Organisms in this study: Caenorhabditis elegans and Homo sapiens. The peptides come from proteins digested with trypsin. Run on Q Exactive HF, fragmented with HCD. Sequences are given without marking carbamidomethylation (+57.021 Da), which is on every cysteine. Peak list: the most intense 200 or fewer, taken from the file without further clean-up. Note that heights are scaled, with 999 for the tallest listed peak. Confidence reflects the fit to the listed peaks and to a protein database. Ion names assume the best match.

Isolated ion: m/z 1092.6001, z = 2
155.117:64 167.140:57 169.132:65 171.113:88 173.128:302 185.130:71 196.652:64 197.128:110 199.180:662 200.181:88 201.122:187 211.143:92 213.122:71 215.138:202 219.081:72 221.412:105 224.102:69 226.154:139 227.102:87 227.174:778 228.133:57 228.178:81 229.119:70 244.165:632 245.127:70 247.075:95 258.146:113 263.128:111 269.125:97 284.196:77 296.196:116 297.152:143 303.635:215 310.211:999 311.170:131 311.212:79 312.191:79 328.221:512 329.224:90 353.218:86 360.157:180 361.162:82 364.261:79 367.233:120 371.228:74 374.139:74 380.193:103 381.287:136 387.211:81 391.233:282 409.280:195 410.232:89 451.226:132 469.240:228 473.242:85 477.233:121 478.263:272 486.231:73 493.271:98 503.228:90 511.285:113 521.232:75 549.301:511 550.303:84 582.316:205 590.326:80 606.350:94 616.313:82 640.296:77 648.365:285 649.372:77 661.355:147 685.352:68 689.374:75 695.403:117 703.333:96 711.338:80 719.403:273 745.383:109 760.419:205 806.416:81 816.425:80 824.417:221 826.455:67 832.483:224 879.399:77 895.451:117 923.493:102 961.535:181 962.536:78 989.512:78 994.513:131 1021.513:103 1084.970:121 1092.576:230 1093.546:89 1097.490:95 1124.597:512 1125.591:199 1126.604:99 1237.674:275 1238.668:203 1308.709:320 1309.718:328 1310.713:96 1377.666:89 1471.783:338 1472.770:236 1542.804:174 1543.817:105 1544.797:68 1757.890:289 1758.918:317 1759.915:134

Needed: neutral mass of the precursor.
Applying (m/z − 1.00728) × 2 yields 2183.186 Da.

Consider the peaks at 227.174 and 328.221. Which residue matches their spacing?
The difference is 101.047, which corresponds to threonine (T), residue mass 101.048.

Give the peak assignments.
int AV (171.113), int TV-CO (173.128), int LT-H2O (197.128), a2 (199.180), a2 13C (200.181), int TV (201.122), int LT (215.138), y2-H2O (226.154), b2 (227.174), b2 13C (228.178), y2 (244.165), int FP (245.127), int LAV (284.196), b3-H2O (310.211), b3-H2O 13C (311.212), b3 (328.221), b3 13C (329.224), int LTVG (371.228), y3 (391.233), b4-H2O (409.280), int AIYE (477.233), y4 (478.263), y5 (549.301), y5 13C (550.303), y6 (648.365), y6 13C (649.372), b8-H2O (695.403), y7 (719.403), y8 (832.483), y9 (961.535), y9 13C (962.536), y10 (1124.597), y11 (1237.674), y11 13C (1238.668), y12 (1308.709), y12 13C (1309.718), y12 13C2 (1310.713), y13 (1471.783), y14 (1542.804), y14 13C (1543.817), y17 (1757.890)

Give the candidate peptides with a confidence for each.
ILTVGGTAYAIYELAVASFPK, probability 99%

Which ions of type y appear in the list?
y2, y3, y4, y5, y6, y7, y8, y9, y10, y11, y12, y13, y14 and y17.

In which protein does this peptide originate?
Cytochrome c oxidase subunit 7A2, mitochondrial (COX7A2, P14406, Homo sapiens), residues 60 to 80.

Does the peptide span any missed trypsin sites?
Missed cleavages: none.